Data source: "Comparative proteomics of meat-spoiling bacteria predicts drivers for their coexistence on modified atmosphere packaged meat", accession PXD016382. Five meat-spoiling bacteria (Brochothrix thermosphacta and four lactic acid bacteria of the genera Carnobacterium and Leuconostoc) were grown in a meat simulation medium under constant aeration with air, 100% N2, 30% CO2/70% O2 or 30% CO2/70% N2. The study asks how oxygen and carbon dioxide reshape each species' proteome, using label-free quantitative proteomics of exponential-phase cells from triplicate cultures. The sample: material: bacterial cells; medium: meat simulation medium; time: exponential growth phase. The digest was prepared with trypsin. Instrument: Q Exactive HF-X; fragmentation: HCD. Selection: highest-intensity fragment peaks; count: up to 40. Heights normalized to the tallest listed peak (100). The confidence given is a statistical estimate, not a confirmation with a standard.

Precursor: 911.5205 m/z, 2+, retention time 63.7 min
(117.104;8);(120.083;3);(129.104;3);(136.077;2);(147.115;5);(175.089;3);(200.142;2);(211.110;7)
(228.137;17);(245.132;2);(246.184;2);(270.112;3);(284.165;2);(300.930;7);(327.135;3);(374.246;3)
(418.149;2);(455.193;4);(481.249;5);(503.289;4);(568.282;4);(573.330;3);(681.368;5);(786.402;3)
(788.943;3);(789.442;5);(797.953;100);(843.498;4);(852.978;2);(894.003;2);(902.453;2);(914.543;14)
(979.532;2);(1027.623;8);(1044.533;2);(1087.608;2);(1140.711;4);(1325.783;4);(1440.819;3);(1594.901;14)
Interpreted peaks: y1 +K at 147.115, y2 +V at 246.184, y3 +Q at 374.246, y4 +E at 503.289, y7 +NLL at 843.498, y8 +A at 914.543, y9 +I at 1027.623, y10 +L at 1140.711, y12 +GQ at 1325.783, y13 +N(+0.98) at 1440.819, y15 +PG at 1594.901, y15²⁺ at 797.953, b2 +VQ at 228.137, b10 at 979.532, y1-H2O at 129.104, y15-H2O²⁺ at 788.943, y15-NH3²⁺ at 789.442, y16-H2O²⁺ at 852.978, b2-NH3 at 211.110, a2 at 200.142, int PGN(+0.98) at 270.112, int PGN(+0.98)G at 327.135, int PGN(+0.98)GQ at 455.193, int PGN(+0.98)GQL at 568.282
Hits:
* VQPGN(+0.98)GQLIANLLEQVK [very high]
Mods: deamidation on N5; Formula: C80H136N22O26; Calculated monoisotopic mass: 1820.9996 Da; Error: +14.7 ppm; Matched intensity: 81%; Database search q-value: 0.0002; Precursor neutral mass: 1821.026 Da